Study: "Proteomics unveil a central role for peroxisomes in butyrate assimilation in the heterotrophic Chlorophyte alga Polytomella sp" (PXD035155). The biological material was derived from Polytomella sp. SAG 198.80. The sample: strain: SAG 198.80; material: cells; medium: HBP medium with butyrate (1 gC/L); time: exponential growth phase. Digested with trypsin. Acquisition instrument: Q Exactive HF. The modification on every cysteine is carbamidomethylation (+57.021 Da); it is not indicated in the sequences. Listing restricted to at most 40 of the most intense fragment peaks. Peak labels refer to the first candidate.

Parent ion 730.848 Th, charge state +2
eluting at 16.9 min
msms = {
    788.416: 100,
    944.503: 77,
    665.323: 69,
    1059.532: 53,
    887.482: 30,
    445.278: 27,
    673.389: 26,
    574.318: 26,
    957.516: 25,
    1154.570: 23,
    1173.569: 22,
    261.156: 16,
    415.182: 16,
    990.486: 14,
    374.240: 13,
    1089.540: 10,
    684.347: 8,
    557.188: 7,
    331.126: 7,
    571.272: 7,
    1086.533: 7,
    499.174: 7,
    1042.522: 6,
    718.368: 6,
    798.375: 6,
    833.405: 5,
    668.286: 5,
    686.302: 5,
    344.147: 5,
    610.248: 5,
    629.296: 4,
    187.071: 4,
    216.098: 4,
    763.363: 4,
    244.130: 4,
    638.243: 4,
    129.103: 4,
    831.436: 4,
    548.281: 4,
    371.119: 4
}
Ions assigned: 261.16 is y2 +NK; 374.24 is y3 +L; 445.28 is y4 +A; 574.32 is y5 +E; 673.39 is y6 +V; 788.42 is y7 +D; 887.48 is y8 +V; 944.50 is y9 +G; 1059.53 is y10 +D; 1173.57 is y11 +N; 187.07 is b2 +AD; 129.10 is y1-18; 244.13 is y2-17; 629.30 is y12-17^2; 499.17 is b5-18; 557.19 is b6-17; 216.10 is internal TN; 331.13 is internal DTN; 344.15 is internal DVE; 415.18 is internal DVEA
Best candidate: ADTNDGVDVEALNK (confidence 99%)
Elemental formula: C59H97N17O26
Calculated monoisotopic mass: 1459.6791 Da
Share of listed intensity explained: 67%
Bonds covered: 11 of 13
Residues the ladder does not order: A1-D2, N13-K14